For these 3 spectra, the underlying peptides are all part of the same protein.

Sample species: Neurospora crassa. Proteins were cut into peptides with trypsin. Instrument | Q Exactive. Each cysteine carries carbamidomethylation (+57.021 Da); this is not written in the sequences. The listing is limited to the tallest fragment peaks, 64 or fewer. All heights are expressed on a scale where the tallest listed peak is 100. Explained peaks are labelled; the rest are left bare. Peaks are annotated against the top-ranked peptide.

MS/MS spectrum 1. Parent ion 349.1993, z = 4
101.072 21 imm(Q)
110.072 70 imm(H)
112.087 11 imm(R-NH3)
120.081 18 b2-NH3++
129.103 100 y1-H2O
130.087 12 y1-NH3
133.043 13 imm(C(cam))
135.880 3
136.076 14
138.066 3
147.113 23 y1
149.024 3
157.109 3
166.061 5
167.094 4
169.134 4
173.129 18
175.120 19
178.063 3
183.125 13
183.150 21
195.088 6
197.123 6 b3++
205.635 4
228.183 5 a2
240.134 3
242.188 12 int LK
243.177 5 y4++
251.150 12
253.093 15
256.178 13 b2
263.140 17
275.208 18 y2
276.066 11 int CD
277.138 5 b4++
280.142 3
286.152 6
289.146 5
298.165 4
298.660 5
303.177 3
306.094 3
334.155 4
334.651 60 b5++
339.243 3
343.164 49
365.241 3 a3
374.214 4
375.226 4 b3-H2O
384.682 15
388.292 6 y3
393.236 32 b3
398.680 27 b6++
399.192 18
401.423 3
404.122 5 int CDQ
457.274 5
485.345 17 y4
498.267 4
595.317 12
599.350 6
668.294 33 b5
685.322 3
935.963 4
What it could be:
* RVHCDQLPLKK (confidence 0.99)

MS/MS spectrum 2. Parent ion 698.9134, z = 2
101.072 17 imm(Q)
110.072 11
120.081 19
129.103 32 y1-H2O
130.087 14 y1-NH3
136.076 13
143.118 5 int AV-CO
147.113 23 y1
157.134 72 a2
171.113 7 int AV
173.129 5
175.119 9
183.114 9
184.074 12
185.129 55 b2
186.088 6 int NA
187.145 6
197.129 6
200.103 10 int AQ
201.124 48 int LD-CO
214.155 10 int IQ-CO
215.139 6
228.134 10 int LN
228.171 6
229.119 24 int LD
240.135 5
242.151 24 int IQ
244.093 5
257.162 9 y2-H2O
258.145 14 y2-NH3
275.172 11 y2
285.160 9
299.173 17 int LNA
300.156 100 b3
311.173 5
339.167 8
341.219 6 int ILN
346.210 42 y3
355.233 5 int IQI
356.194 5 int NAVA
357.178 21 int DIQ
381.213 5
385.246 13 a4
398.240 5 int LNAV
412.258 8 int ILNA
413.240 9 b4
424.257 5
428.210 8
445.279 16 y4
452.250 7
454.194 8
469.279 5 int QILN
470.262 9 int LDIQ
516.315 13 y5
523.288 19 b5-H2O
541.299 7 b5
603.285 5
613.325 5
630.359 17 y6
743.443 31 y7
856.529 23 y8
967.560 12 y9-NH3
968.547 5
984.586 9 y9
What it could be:
* ALDIQILNAVAQK (confidence 0.99)

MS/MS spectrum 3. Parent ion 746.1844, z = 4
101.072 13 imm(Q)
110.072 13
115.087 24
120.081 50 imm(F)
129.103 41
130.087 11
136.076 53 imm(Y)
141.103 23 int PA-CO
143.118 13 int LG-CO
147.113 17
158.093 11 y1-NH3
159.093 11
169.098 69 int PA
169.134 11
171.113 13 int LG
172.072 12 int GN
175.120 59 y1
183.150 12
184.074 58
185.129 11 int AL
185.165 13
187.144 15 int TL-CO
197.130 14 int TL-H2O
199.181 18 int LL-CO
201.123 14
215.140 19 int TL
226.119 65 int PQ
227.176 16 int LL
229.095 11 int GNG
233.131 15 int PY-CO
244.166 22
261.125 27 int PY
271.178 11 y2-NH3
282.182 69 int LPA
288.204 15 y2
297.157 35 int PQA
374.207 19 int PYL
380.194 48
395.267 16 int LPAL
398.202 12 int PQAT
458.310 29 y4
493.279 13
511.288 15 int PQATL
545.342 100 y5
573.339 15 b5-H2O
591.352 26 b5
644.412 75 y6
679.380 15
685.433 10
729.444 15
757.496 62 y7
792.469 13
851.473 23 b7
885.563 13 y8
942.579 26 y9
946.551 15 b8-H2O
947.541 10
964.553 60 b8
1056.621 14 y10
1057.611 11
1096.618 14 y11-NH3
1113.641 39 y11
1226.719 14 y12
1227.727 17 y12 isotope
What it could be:
* KTLFTPYLPQATLPALLGNGQLVSGILR (confidence 0.99)

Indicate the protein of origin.
Cell wall biogenesis protein phosphatase Ssd1 (gul-1, Q1K842).

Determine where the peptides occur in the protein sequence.
KTLFTPYLPQATLPALLGNGQLVSGILR (417-444), ALDIQILNAVAQK (888-900), RVHCDQLPLKK (1155-1165).

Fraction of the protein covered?
Of the 1365 residues in the protein, the peptides cover 52, or 4%.